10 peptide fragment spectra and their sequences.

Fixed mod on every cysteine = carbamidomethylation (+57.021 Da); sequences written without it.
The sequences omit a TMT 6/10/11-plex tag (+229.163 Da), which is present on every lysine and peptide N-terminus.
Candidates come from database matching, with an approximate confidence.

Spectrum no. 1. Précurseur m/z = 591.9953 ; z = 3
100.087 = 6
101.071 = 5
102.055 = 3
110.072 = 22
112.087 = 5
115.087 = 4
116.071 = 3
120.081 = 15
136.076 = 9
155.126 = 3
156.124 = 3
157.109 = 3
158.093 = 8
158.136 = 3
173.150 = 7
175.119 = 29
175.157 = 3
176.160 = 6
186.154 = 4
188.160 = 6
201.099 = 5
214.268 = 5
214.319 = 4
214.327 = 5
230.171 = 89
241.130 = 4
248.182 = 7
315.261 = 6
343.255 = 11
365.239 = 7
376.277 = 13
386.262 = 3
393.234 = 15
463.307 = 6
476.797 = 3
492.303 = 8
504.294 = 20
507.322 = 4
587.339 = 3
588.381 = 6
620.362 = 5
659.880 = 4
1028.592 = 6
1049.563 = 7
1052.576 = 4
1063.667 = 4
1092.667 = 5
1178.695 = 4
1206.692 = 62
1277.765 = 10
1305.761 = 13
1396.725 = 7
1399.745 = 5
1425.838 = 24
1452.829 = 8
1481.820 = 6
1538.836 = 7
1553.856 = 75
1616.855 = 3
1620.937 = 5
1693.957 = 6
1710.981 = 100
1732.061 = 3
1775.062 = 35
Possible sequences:
* YVQNKDVFM[+15.9949]R - very high, 99%
Error: -0.5 ppm; Species: Homo sapiens; Measured neutral mass: 1772.964 Da; Order taken from the database: N4-D6
Fragment matches: whole tag at 230.17, b6 at 1206.69, y1 at 175.12, y4-CH4SO at 504.29, immonium F at 120.08, b1 at 393.23, b7 at 1305.76, a7 at 1277.77, immonium Y at 136.08, b2 at 492.30, y1-NH3 at 158.09, b8 at 1452.83, a1 at 365.24, immonium R-NH3 at 112.09, immonium Q at 101.07, b3 at 620.36, a6 at 1178.70, y1-H2O at 157.11, int NKD at 587.34

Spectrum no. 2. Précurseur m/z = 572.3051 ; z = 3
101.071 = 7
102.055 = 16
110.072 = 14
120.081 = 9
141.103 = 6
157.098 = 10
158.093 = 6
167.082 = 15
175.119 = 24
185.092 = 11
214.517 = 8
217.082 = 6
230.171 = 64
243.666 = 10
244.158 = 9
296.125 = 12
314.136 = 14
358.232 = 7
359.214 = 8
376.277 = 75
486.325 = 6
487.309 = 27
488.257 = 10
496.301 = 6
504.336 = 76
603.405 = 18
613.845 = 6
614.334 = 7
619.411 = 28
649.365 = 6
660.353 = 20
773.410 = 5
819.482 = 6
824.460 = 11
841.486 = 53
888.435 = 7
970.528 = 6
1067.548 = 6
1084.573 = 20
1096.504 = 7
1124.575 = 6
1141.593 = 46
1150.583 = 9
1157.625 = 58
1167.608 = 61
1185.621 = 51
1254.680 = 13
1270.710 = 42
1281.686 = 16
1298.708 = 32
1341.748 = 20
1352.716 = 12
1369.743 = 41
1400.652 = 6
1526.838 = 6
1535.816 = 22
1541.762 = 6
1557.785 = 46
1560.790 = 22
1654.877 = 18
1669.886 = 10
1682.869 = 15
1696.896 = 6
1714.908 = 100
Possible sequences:
* EESTTGFDKSR - high, 90%
Error: -0.3 ppm; Species: Homo sapiens; Measured neutral mass: 1713.893 Da; Order taken from the database: S3-D8, K9-S10
Fragment matches: p at 1714.91, whole tag at 230.17, y3 at 619.41, y1 at 175.12, immonium E at 102.06, b2 at 488.26, immonium F at 120.08, b1 at 359.21, b8 at 1096.50, y9^2 at 614.33, y1-NH3 at 158.09

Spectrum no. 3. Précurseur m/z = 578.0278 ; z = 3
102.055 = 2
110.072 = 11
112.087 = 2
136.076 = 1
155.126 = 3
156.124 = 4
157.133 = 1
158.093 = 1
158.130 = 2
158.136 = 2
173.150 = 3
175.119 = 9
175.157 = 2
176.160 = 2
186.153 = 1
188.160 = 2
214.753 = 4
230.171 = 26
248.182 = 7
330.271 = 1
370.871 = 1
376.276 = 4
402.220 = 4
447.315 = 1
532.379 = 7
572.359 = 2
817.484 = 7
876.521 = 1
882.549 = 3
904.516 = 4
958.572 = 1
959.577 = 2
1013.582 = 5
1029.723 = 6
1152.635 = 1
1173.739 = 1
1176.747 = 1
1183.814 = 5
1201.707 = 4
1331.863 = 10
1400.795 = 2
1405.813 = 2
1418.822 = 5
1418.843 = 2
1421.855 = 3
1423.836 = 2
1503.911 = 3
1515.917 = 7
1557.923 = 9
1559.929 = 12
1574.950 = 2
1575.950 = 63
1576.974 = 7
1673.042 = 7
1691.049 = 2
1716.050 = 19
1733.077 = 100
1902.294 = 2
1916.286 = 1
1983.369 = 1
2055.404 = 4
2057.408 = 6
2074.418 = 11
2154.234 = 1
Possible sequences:
* GDKAQIEKR - high, 90%
Error: +0.2 ppm; Species: Homo sapiens; Measured neutral mass: 1731.062 Da; Order taken from the database: G1-D2, K3-Q5, I6-E7
Fragment matches: whole tag at 230.17, y1 at 175.12, y2 at 532.38, b2 at 402.22, immonium R-NH3 at 112.09, immonium E at 102.06, p-NH3^3 at 572.36, y1-NH3 at 158.09, b5 at 958.57

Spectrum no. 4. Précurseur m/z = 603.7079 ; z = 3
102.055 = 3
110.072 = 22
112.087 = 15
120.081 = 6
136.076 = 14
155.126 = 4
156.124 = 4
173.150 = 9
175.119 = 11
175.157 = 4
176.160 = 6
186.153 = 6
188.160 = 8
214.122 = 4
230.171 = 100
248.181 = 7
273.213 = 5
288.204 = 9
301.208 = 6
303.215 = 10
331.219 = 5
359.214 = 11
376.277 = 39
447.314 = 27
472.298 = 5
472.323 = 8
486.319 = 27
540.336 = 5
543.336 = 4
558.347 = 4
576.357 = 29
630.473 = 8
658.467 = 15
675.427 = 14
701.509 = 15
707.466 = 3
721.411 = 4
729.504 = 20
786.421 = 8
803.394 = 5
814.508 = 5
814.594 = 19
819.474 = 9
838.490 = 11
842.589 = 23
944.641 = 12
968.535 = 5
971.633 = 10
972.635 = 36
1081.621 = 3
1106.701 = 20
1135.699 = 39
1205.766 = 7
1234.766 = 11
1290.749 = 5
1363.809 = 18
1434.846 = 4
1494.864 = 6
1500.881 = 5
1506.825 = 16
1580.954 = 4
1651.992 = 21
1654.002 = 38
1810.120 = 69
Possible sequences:
* AKALEYVEAK - very high, 99%
Error: +0.1 ppm; Species: Homo sapiens; Measured neutral mass: 1808.102 Da; Order taken from the database: none
Fragment matches: whole tag at 230.17, y1 at 376.28, y3 at 576.36, y2 at 447.31, b5^2 at 486.32, b4 at 842.59, b3 at 729.50, a4 at 814.59, a3 at 701.51, b2 at 658.47, y4 at 675.43, immonium Y at 136.08, y5 at 838.49, b5 at 971.63, a2 at 630.47, b1 at 301.21, a1 at 273.21, y3-H2O at 558.35, immonium E at 102.06

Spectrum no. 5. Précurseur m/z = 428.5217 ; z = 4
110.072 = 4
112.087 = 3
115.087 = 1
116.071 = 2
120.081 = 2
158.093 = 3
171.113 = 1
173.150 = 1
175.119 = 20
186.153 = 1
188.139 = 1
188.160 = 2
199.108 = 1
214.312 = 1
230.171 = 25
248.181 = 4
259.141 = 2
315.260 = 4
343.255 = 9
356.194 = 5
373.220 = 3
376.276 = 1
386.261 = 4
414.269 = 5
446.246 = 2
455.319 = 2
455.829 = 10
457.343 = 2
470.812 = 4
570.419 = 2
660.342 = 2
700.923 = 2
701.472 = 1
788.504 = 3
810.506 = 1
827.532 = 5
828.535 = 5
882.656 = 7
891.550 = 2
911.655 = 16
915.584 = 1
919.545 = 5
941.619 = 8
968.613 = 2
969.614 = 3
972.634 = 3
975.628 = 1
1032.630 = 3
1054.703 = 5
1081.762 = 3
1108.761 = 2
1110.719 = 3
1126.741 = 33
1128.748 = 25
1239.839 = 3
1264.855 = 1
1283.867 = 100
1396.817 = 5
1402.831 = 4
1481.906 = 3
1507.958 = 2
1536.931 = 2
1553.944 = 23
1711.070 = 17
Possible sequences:
* NKSMLFKR - high, 90%
Error: -0.4 ppm; Species: Homo sapiens; Measured neutral mass: 1710.058 Da; Order taken from the database: N1-K2, F6-K7
Fragment matches: whole tag at 230.17, y1 at 175.12, p at 1711.07, b4 at 919.55, y1-NH3 at 158.09, b5 at 1032.63, immonium R-NH3 at 112.09, b3 at 788.50, immonium F at 120.08, a4 at 891.55, b2 at 701.47

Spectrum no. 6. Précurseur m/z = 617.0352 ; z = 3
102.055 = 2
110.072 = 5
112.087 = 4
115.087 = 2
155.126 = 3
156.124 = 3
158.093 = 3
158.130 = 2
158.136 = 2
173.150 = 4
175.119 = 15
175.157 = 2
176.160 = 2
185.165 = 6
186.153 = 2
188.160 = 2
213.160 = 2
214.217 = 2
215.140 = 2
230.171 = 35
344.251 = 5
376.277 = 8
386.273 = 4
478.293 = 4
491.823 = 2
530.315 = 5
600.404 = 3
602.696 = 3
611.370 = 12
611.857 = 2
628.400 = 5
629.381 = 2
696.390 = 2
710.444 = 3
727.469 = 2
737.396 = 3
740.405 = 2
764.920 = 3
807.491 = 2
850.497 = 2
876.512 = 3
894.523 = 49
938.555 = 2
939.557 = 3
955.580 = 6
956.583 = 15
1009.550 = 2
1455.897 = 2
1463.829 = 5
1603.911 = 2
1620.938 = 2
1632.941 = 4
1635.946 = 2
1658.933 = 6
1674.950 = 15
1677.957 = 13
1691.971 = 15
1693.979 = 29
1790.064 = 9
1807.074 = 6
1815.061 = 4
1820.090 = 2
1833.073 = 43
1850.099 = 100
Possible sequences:
* RLEVLDSTKSSR - very high, 99%
Error: +0.2 ppm; Measured neutral mass: 1848.084 Da; Order taken from the database: L2-E3, T8-S11
Fragment matches: y6 at 894.52, whole tag at 230.17, y1 at 175.12, b6 at 955.58, y11 at 1463.83, b3 at 628.40, b1 at 386.27, immonium R-NH3 at 112.09, b6^2 at 478.29, b4-NH3 at 710.44, y6-H2O at 876.51, a3 at 600.40, y1-NH3 at 158.09, immonium E at 102.06, b6-NH3 at 938.56, y7 at 1009.55, b4 at 727.47, y5 at 807.49

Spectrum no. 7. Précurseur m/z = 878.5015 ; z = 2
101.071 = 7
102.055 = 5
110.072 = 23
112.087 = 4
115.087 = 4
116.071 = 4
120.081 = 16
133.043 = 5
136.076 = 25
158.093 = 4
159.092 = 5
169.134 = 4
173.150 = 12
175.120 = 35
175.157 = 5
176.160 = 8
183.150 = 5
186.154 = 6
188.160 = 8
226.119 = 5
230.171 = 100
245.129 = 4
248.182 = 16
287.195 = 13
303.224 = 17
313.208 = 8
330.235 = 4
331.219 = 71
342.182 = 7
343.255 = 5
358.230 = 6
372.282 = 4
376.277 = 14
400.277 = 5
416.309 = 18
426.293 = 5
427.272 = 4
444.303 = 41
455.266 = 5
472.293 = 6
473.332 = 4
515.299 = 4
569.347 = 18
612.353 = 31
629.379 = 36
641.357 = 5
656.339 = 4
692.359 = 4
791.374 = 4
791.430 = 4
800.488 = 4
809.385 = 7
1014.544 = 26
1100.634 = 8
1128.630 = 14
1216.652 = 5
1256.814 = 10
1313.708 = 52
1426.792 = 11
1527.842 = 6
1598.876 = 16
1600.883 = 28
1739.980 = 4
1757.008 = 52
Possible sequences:
* TLPSNSQGIPPFLR - high, 90%
Error: +0.1 ppm; Species: Homo sapiens; Measured neutral mass: 1754.988 Da; Order taken from the database: P3-S4, N5-G8, P10-L13
Fragment matches: whole tag at 230.17, b1 at 331.22, b2 at 444.30, y5 at 629.38, y1 at 175.12, y5-NH3 at 612.35, b8 at 1014.54, a2 at 416.31, a1 at 303.22, immonium F at 120.08, y10 at 1128.63, immonium Q at 101.07, int PPF at 342.18, b2-H2O at 426.29, int IPPF at 455.27, y1-NH3 at 158.09, y4-NH3 at 515.30, immonium R-NH3 at 112.09

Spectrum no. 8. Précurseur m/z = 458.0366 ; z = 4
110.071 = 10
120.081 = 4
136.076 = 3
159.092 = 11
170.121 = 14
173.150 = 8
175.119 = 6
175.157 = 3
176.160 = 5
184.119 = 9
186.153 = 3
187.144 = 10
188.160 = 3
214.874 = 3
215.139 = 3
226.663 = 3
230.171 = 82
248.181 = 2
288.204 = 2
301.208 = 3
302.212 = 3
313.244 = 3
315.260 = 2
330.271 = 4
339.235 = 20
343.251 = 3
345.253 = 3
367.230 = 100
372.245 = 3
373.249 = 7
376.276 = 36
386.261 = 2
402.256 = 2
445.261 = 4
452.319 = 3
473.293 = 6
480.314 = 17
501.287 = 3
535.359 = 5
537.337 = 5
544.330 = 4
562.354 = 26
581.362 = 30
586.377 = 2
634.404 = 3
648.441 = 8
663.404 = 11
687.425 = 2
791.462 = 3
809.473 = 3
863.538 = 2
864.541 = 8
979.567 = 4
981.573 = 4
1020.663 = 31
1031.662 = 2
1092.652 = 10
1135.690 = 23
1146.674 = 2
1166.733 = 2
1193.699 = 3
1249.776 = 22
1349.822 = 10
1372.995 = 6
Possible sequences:
* HITLDKTWK - very high, 99%
Error: -0.4 ppm; Species: Homo sapiens; Measured neutral mass: 1828.117 Da; Order taken from the database: none
Fragment matches: b1 at 367.23, whole tag at 230.17, y1 at 376.28, y4 at 1020.66, b3 at 581.36, y2 at 562.35, y5 at 1135.69, b7-H2O at 1249.78, a1 at 339.24, b2 at 480.31, y3 at 663.40, immonium W at 159.09, y7 at 1349.82, immonium H at 110.07, int IT-CO at 187.14, b1^2 at 184.12, int DK at 473.29, a2 at 452.32, b5 at 809.47, int IT at 215.14, b5-H2O at 791.46, int LDK at 586.38, int TLDK at 687.43, b6 at 1166.73

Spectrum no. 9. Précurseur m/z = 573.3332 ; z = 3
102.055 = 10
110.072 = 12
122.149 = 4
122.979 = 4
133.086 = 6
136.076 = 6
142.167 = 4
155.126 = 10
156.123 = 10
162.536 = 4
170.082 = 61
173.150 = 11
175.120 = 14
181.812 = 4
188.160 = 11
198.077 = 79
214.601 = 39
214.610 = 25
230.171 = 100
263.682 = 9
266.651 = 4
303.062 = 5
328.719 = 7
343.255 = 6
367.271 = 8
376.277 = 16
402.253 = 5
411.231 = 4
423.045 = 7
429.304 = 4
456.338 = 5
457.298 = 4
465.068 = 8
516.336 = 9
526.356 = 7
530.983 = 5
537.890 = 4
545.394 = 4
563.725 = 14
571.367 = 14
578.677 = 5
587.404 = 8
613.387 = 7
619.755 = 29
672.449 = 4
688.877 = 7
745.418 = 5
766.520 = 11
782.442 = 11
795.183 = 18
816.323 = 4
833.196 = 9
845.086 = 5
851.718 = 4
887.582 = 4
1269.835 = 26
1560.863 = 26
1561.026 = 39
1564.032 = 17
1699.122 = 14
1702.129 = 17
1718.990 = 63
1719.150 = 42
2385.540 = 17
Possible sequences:
* ILDQSEAEKAR - high, 90%
Error: +0.1 ppm; Species: Homo sapiens; Measured neutral mass: 1716.978 Da; Order taken from the database: Q4-E6, A7-A10
Fragment matches: whole tag at 230.17, y1 at 175.12, b3 at 571.37, immonium E at 102.06, b1 at 343.26, b2 at 456.34, y5^2 at 402.25

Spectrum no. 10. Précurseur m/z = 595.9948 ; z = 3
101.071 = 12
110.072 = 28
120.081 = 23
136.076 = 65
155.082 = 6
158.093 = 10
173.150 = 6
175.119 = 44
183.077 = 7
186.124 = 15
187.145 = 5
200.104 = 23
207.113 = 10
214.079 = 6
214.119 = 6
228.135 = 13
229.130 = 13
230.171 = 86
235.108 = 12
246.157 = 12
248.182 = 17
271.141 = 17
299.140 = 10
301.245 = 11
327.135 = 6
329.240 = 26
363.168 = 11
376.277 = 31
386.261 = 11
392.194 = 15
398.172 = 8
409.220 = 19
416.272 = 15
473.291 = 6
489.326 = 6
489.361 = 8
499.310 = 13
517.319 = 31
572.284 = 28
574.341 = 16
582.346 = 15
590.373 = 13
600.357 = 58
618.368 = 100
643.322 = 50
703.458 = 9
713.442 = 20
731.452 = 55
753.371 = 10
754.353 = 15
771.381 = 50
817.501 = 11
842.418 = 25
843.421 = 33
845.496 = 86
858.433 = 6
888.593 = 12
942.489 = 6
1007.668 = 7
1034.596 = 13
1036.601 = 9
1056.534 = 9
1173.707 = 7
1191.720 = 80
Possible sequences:
* VSTTLNVAQAYYAR - very high, 99%
Error: +0.1 ppm; Species: Homo sapiens; Measured neutral mass: 1784.963 Da; Order taken from the database: none
Fragment matches: b4 at 618.37, whole tag at 230.17, b6 at 845.50, immonium Y at 136.08, b4-H2O at 600.36, b5 at 731.45, y6 at 771.38, y5 at 643.32, y1 at 175.12, b3 at 517.32, y4 at 572.28, b1 at 329.24, y7 at 842.42, int AQ at 200.10, b5-H2O at 713.44, y3 at 409.22, int AQA at 271.14, int NV-CO at 186.12, b2 at 416.27, y3-NH3 at 392.19, y6-NH3 at 754.35, b3-H2O at 499.31, y2-NH3 at 229.13, int LN at 228.14, a4 at 590.37, y2 at 246.16, immonium Q at 101.07, int AY at 235.11, a6 at 817.50, a1 at 301.25, int QAY at 363.17, y1-NH3 at 158.09, int AY-CO at 207.11, int YY-CO at 299.14, a5 at 703.46, int AYY at 398.17, int NV at 214.12, int YY at 327.14, a3 at 489.33

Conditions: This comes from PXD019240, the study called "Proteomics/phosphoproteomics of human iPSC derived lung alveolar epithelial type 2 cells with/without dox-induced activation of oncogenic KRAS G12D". Taxon: Homo sapiens. Protein cleavage by trypsin. The data come from Q Exactive HF-X. Fragment peaks have been charge-reduced to 1+ wherever their charge could be determined.